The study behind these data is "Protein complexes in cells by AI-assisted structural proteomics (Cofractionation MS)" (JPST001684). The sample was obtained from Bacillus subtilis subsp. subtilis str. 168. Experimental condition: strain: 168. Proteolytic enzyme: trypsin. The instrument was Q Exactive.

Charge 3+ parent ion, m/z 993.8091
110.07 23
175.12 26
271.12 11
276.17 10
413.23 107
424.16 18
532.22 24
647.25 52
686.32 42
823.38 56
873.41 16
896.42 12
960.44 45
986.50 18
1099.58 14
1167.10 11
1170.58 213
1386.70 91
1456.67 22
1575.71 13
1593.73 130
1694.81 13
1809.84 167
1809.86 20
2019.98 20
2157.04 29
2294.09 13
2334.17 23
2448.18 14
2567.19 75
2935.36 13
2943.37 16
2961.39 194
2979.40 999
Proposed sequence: MREDDLLIITADHGNDPIHHGTDHTR [0.99]
Modified residues: none
Explained intensity: 90%
Backbone bonds with an ion: 15 of 25
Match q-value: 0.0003
Observed mass: 2978.405 Da
Assigned peaks:
- 110.07: imm(H)
- 175.12: y1
- 271.12: b2-NH3
- 276.17: y2
- 413.23: y3
- 424.16: DHGN internal
- 532.22: b4
- 647.25: b5
- 686.32: y6
- 823.38: y7
- 873.41: b7
- 896.42: b16-H2O^2+
- 960.44: y8
- 986.50: b8
- 1099.58: b9
- 1167.10: y21^2+
- 1170.58: y10
- 1386.70: b12
- 1456.67: y13
- 1575.71: y14-H2O
- 1593.73: y14
- 1694.81: b15
- 1809.84: b16
- 2019.98: b18
- 2157.04: b19
- 2294.09: b20
- 2448.18: y22
- 2567.19: b23
- 2979.40: p